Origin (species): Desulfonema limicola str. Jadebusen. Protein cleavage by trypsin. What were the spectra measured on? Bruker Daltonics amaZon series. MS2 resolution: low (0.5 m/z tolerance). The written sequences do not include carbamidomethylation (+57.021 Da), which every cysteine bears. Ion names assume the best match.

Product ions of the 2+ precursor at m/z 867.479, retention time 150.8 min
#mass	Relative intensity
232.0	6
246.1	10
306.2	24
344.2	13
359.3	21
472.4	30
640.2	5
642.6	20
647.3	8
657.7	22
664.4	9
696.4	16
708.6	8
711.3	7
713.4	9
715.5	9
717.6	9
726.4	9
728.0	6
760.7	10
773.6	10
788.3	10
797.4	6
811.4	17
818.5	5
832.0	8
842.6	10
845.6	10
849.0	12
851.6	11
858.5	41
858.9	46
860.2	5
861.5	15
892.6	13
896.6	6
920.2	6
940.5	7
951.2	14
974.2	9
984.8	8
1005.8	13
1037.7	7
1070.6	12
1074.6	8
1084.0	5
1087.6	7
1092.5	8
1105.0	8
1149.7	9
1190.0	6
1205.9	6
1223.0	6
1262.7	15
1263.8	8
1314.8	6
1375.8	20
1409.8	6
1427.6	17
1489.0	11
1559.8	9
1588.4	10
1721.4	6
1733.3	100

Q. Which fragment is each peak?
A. 246.1 -> y2 +AR, 359.3 -> y3 +L, 472.4 -> y4 +L, 642.6 -> y6 +GI, 713.4 -> y7 +A, 842.6 -> y8 +E, 1005.8 -> y9 +Y, 1205.9 -> y11 +EA, 892.6 -> b8, 1092.5 -> b10 +EA, 1149.7 -> b11 +G, 1262.7 -> b12 +I, 1375.8 -> b13 +L, 1489.0 -> b14 +L, 1559.8 -> b15 +A, 696.4 -> y7-NH3, 640.2 -> b6-H2O, 711.3 -> b7-H2O, 1074.6 -> b10-H2O, 858.9 -> prec-H2O^2, 1263.8 -> b12+i

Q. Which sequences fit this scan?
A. SVTQLEAYEAGILLAR
Assignment confidence: firm